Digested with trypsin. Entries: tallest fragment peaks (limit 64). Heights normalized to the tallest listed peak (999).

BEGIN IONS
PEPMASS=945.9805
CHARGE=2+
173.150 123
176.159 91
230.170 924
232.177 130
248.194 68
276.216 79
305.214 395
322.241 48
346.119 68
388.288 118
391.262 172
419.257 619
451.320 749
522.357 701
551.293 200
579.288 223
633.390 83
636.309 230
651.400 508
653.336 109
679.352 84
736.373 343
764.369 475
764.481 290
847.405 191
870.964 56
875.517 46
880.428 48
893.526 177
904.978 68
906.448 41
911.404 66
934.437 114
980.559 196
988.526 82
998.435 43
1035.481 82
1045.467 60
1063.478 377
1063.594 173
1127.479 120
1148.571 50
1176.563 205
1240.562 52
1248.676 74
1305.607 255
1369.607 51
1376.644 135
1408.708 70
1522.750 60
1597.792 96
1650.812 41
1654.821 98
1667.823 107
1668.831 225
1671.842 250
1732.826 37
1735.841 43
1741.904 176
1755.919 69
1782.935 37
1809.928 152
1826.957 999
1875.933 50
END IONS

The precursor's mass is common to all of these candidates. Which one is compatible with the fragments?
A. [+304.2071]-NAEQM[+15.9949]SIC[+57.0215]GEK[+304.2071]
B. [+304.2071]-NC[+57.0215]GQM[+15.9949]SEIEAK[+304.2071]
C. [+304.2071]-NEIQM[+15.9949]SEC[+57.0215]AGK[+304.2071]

Candidate B: [+304.2071]-NC[+57.0215]GQM[+15.9949]SEIEAK[+304.2071]. b and y ions with a match: 2 for A, 15 for B and 2 for C.

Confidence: 99%
Explained peaks:
  305.214 intact tag
  346.119 int(C[+57.0215]GQ)
  391.262 a1
  419.257 b1
  451.320 y1
  522.357 y2
  551.293 a2
  579.288 b2
  633.390 y3-H2O
  636.309 b3
  651.400 y3
  736.373 a4
  764.369 b4
  764.481 y4
  847.405 b5-CH4SO
  875.517 y5-H2O
  893.526 y5
  911.404 b5
  934.437 b6-CH4SO
  980.559 y6
  998.435 b6
  1063.478 b7-CH4SO
  1063.594 y7-CH4SO
  1127.479 b7
  1176.563 b8-CH4SO
  1240.562 b8
  1248.676 y9-CH4SO
  1305.607 b9-CH4SO
  1369.607 b9
  1376.644 b10-CH4SO
  1408.708 y10-CH4SO